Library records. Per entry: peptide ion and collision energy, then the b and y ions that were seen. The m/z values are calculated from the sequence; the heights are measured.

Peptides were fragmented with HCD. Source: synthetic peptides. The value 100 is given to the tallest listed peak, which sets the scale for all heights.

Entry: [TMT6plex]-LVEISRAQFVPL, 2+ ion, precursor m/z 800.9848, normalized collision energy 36
229.155 (100%) "y2"
328.223 (4%) "y3"
343.254 (47%) "b1"
442.323 (19%) "b2"
464.295 (8%) "b6 2+"
499.813 (3%) "b7 2+"
563.843 (29%) "b8 2+"
571.365 (25%) "b3"
637.377 (71%) "b9 2+"
684.449 (17%) "b4"
686.911 (65%) "b10 2+"
735.438 (5%) "b11 2+"
771.481 (8%) "b5"
830.488 (2%) "y7"
917.520 (6%) "y8"
927.582 (1%) "b6"
998.620 (2%) "b7"
1030.604 (10%) "y9"
1126.678 (4%) "b8"
1159.647 (10%) "y10"
1258.715 (21%) "y11"
1273.747 (10%) "b9"
1372.815 (18%) "b10"

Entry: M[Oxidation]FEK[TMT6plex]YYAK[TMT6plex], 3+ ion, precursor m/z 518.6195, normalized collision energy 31
295.111 (17%) "b2"
305.692 (1%) "y3 2+"
376.276 (37%) "y1"
391.209 (38%) "b4 2+"
424.154 (12%) "b3"
447.313 (100%) "y2"
472.741 (7%) "b5 2+"
554.273 (2%) "b6 2+"
565.852 (47%) "y5 2+"
610.376 (63%) "y3"
630.374 (53%) "y6 2+"
703.908 (18%) "y7 2+"
773.440 (33%) "y4"
781.412 (3%) "b4"
944.475 (2%) "b5"

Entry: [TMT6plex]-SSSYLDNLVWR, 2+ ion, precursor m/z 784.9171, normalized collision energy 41
175.119 (87%) "y1"
317.202 (35%) "b1"
361.198 (24%) "y2"
404.234 (15%) "b2"
460.267 (9%) "y3"
491.266 (36%) "b3"
573.351 (10%) "y4"
654.330 (67%) "b4"
687.394 (100%) "y5"
767.414 (24%) "b5"
802.421 (9%) "y6"
882.441 (98%) "b6"
915.505 (8%) "y7"
996.484 (83%) "b7"
1078.568 (6%) "y8"
1109.568 (15%) "b8"
1165.600 (7%) "y9"
1208.636 (6%) "b9"
1252.632 (10%) "y10"
1394.715 (7%) "b10"

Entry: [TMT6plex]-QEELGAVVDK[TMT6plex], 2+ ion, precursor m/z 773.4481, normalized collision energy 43
358.229 (61%) "b1"
376.276 (100%) "y1"
487.271 (43%) "b2"
491.303 (20%) "y2"
590.371 (16%) "y3"
616.314 (50%) "b3"
689.440 (7%) "y4"
729.398 (15%) "b4"
760.477 (4%) "y5"
786.419 (30%) "b5"
817.498 (9%) "y6"
857.457 (27%) "b6"
930.582 (4%) "y7"
956.525 (10%) "b7"
1055.593 (2%) "b8"
1059.625 (2%) "y8"
1170.620 (4%) "b9"
1188.667 (2%) "y9"

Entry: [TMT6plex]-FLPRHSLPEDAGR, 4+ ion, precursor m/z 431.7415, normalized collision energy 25
175.119 (3%) "y1"
232.140 (5%) "y2"
294.183 (1%) "b5 3+"
303.178 (17%) "y3"
322.654 (69%) "y6 2+"
323.194 (5%) "b6 3+"
360.889 (2%) "b7 3+"
372.242 (2%) "b4 2+"
393.240 (1%) "b8 3+"
418.204 (32%) "y4"
436.254 (2%) "b9 3+"
440.771 (10%) "b5 2+"
474.596 (2%) "b10 3+"
484.287 (45%) "b6 2+"
490.323 (1%) "b2"
540.829 (100%) "b7 2+"
547.247 (24%) "y5"
644.300 (29%) "y6"
653.877 (3%) "b9 2+"
711.391 (3%) "b10 2+"

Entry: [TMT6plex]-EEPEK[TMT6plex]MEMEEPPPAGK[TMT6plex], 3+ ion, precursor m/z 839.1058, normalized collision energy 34
301.197 (22%) "y4 2+"
349.724 (67%) "y5 2+"
359.213 (16%) "b1"
376.276 (12%) "y1"
398.250 (60%) "y6 2+"
433.297 (17%) "y2"
488.255 (32%) "b2"
504.334 (11%) "y3"
536.308 (9%) "b5 2+"
601.387 (55%) "y4"
601.828 (10%) "b6 2+"
666.349 (41%) "b7 2+"
698.440 (71%) "y5"
714.351 (6%) "b4"
731.870 (20%) "b8 2+"
795.493 (95%) "y6"
860.912 (100%) "b10 2+"
901.483 (4%) "y12 2+"
909.439 (39%) "b11 2+"
924.535 (6%) "y7"
957.965 (2%) "b12 2+"
1014.531 (12%) "y14 2+"
1053.578 (3%) "y8"
1071.609 (2%) "b5"
1079.052 (3%) "y15 2+"
1184.618 (2%) "y9"
1202.649 (2%) "b6"
1313.661 (1%) "y10"
1331.692 (3%) "b7"
1462.732 (1%) "b8"
1591.775 (2%) "b9"
1720.817 (4%) "b10"

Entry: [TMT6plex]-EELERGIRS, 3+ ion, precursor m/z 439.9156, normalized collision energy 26
106.050 (5%) "y1"
262.151 (6%) "y2"
294.682 (23%) "y5 2+"
359.213 (24%) "b1"
375.235 (3%) "y3"
415.746 (52%) "y7 2+"
432.257 (49%) "y4"
443.745 (24%) "b5 2+"
472.256 (8%) "b6 2+"
480.267 (14%) "y8 2+"
488.255 (100%) "b2"
528.798 (22%) "b7 2+"
601.339 (39%) "b3"
730.382 (23%) "b4"

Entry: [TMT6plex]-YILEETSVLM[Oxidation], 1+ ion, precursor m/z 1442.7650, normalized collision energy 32
166.053 (2%) "y1"
279.137 (5%) "y2"
393.234 (40%) "b1"
506.318 (62%) "b2"
619.402 (53%) "b3"
748.444 (80%) "b4"
877.487 (100%) "b5"
978.535 (79%) "b6"
1065.567 (98%) "b7"
1164.635 (59%) "b8"
1277.719 (54%) "b9"

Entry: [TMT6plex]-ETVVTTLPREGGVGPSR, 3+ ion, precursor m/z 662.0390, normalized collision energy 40
175.119 (66%) "y1"
262.151 (2%) "y2"
359.213 (43%) "b1"
416.225 (19%) "y4"
460.260 (45%) "b2"
506.270 (21%) "y10 2+"
515.294 (13%) "y5"
559.329 (100%) "b3"
562.812 (11%) "y11 2+"
572.315 (9%) "y6"
613.336 (9%) "y12 2+"
613.869 (9%) "b9 2+"
629.337 (49%) "y7"
658.397 (64%) "b4"
663.860 (11%) "y13 2+"
678.390 (2%) "b10 2+"
706.901 (2%) "b11 2+"
713.394 (17%) "y14 2+"
735.412 (23%) "b12 2+"
758.379 (38%) "y8"
759.445 (36%) "b5"
762.928 (13%) "y15 2+"
784.946 (13%) "b13 2+"
813.452 (83%) "y16 2+"
860.493 (32%) "b6"
861.983 (2%) "b15 2+"
905.499 (19%) "b16 2+"
914.480 (89%) "y9"
973.577 (11%) "b7"
1011.533 (9%) "y10"
1124.617 (2%) "y11"
1225.665 (2%) "y12"
1326.712 (2%) "y13"
1425.781 (2%) "y14"
1469.816 (4%) "b12"

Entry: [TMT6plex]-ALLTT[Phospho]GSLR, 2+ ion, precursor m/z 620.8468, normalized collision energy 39
175.119 (100%) "y1"
288.203 (11%) "y2"
301.207 (57%) "b1"
375.235 (4%) "y3"
414.291 (61%) "b2"
432.257 (43%) "y4"
527.375 (47%) "b3"
628.423 (9%) "b4"

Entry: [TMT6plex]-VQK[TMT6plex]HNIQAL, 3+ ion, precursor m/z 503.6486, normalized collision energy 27
132.102 (12%) "y1"
203.139 (17%) "y2"
331.198 (17%) "y3"
407.781 (7%) "b3 2+"
444.282 (2%) "y4"
476.311 (32%) "b4 2+"
533.332 (56%) "b5 2+"
589.874 (100%) "b6 2+"
653.903 (41%) "b7 2+"
689.422 (10%) "b8 2+"

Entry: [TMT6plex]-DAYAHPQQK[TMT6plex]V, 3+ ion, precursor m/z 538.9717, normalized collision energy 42
118.086 (2%) "y1"
345.197 (13%) "b1"
394.200 (7%) "b5 2+"
414.761 (8%) "y5 2+"
416.234 (36%) "b2"
475.344 (28%) "y2"
483.290 (2%) "y6 2+"
506.756 (2%) "b7 2+"
570.785 (2%) "b8 2+"
579.298 (82%) "b3"
603.403 (36%) "y3"
650.335 (100%) "b4"
731.461 (18%) "y4"
787.394 (15%) "b5"
828.514 (26%) "y5"